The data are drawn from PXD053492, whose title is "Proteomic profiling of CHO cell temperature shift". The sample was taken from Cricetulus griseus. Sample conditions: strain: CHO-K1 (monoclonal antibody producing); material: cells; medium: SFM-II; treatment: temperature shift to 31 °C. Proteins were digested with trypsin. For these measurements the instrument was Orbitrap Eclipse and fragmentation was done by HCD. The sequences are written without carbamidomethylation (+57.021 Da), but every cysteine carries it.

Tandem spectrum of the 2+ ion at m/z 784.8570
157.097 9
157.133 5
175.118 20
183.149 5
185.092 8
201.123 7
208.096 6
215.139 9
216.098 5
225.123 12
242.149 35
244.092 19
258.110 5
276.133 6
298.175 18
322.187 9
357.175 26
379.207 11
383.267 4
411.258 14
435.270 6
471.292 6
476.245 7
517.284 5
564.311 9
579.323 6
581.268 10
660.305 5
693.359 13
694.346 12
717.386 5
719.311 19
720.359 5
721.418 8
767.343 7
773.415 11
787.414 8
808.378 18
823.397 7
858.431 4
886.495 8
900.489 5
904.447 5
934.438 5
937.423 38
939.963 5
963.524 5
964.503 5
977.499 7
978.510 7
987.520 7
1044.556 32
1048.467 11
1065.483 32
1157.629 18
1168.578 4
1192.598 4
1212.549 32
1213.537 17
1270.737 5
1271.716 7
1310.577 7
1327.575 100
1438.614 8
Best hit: IQDFQEDEELFR
Chance of being right: 90%
Modified residues: none | Formula: C69H101N17O25 | Monoisotopic mass: 1567.7155 Da | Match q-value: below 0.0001 | Species: Cricetulus griseus | Precursor neutral mass: 1567.699 Da
Peak annotations: 1327.575 (y10), 937.423 (y7), 242.149 (b2), 1212.549 (y9), 1065.483 (y8), 357.175 (b3), 175.118 (y1), 244.092 (int QD), 719.311 (y11-H2O 2+), 808.378 (y6), 693.359 (y5), 225.123 (b2-NH3), 322.187 (y2), 564.311 (y4), 1438.614 (y11-NH3), 435.270 (y3), 276.133 (int FQ), 258.110 (int QE), 216.098 (int QD-CO)
Looks chimeric with: SPILLGSLAHQIYR/2 at m/z 784.45, with 185.092 (b2), 298.175 (b3), 411.258 (b4), 579.323 (y4), 787.414 (y6), 1044.556 (y9)